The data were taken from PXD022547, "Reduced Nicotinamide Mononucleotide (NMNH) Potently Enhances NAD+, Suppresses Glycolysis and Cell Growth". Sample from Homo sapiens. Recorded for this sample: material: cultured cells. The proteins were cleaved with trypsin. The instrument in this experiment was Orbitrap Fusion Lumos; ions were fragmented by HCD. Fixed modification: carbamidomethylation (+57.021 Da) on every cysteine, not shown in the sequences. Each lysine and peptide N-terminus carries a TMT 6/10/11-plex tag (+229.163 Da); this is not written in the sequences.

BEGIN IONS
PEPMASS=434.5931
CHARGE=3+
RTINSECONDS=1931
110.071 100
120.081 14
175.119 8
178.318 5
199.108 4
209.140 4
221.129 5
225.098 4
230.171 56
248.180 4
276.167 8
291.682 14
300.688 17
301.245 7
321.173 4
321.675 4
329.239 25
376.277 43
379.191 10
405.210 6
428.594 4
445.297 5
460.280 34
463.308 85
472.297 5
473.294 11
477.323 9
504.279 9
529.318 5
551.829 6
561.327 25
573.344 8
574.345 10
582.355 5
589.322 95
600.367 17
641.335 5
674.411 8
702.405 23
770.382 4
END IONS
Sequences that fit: {"VMEIHSK": "high, 99%"}
Monoisotopic mass: 1300.7579 Da; Precursor error: -0.3 ppm; Intensity explained: 79%; Cleavages seen: 6 of 6; From protein: Histone deacetylase 4 (HDAC4, P56524); Residues the ladder does not order: none
Ion assignments: y1 376.28; y2 463.31; y3 600.37; y3++ 300.69; b1 329.24; b2 460.28; b3 589.32; b4 702.41; y2-H2O 445.30; y3-H2O 582.36; y3-H2O++ 291.68; a1 301.25; a3 561.33; a4 674.41; p-H2O+++ 428.59; internal HS 225.10; immonium H 110.07; tag ion 230.17